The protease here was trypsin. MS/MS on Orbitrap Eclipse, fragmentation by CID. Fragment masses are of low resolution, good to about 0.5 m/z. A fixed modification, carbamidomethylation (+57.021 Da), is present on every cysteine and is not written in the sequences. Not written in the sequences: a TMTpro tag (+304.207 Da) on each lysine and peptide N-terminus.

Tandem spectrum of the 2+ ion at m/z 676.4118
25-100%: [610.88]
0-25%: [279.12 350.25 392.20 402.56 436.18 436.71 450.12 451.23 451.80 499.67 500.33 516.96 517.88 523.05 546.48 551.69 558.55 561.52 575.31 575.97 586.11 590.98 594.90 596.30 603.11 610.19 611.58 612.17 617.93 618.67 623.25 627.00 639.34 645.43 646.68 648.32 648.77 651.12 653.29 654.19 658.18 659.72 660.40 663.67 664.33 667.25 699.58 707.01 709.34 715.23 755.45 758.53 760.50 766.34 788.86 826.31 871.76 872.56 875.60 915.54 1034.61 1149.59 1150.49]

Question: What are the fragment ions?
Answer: 645.43: b3 +NLL, 758.53: b4 +I, 871.76: b5 +L, 1034.61: b6 +Y, 1149.59: b7 +D, 915.54: y8-H2O, 667.25: p-H2O²⁺, 1150.49: b7 iso1

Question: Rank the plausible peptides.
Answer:
#1 NLLILYDAI - 99%

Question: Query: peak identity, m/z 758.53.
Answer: At m/z 758.53 the ion is b4, which denotes the first 4 residues (NLLI), charge 1+.

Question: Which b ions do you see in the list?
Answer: b3, b4, b5, b6 and b7.

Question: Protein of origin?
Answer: Transportin-1 (Tnpo1, Q8BFY9), residues 545 to 553 (shared; other genes: 1).

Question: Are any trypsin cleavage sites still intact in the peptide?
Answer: No missed sites.